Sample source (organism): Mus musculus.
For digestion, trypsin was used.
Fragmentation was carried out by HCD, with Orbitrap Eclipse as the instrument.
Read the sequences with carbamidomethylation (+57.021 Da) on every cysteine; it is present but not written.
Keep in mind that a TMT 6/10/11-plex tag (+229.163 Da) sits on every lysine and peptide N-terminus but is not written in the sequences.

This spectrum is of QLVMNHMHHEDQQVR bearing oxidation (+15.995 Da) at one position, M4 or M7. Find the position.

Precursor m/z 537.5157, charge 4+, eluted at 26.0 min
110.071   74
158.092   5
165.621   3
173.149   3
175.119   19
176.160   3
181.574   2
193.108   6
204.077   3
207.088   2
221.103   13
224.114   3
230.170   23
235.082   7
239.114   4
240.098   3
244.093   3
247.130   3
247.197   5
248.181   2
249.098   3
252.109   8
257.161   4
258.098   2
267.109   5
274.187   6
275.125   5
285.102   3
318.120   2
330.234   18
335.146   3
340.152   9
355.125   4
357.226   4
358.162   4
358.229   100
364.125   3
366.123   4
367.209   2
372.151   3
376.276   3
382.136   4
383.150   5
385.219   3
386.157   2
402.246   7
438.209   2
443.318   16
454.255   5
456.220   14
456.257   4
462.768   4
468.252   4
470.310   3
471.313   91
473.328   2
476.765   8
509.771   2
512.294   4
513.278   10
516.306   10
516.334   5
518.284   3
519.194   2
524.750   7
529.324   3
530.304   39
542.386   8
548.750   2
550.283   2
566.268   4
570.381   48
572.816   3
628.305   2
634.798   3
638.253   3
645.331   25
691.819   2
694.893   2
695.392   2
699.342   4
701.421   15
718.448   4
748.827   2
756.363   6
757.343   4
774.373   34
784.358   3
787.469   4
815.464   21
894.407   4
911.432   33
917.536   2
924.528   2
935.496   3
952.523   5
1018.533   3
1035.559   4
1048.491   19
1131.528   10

For b(6)^2 at 476.765, b(4) at 701.421 and b(5) at 815.464, M7 gives a match and placement on M4 gives none. The modification sits at M7, so the peptide is QLVMNHM[Oxidation]HHEDQQVR.

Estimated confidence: confident, 99%
Peak labels: 175.12 [y(1)], 274.19 [y(2)], 402.25 [y(3)], 530.30 [y(4)], 645.33 [y(5)], 774.37 [y(6)], 911.43 [y(7)], 456.22 [y(7)^2], 1048.49 [y(8)], 524.75 [y(8)^2], 358.23 [b(1)], 471.31 [b(2)], 570.38 [b(3)], 701.42 [b(4)], 815.46 [b(5)], 952.52 [b(6)], 476.77 [b(6)^2], 550.28 [b(7)^2], 158.09 [y(1)-NH3], 257.16 [y(2)-NH3], 385.22 [y(3)-NH3], 512.29 [y(4)-H2O], 513.28 [y(4)-NH3], 628.31 [y(5)-NH3], 756.36 [y(6)-H2O], 757.34 [y(6)-NH3], 894.41 [y(7)-NH3], 1131.53 [y(9)-CH4SO], 935.50 [b(6)-NH3], 468.25 [b(6)-NH3^2], 1035.56 [b(7)-CH4SO], 330.23 [a(1)], 443.32 [a(2)], 542.39 [a(3)], 787.47 [a(5)], 924.53 [a(6)], 224.11 [int(NH-CO)], 239.11 [int(HE-CO)], 244.09 [int(DQ)], 247.13 [int(HH-CO)], 249.10 [int(HE-H2O)], 252.11 [int(NH)], 267.11 [int(HE)], 275.13 [int(HH)], 285.10 [int(HM[Oxidation])], 364.13 [int(HED-H2O)], 372.15 [int(DQQ)], 382.14 [int(HED)], 383.15 [int(MNH)], 519.19 [int(HHED)], 110.07 [immonium H], 230.17 [cleaved tag]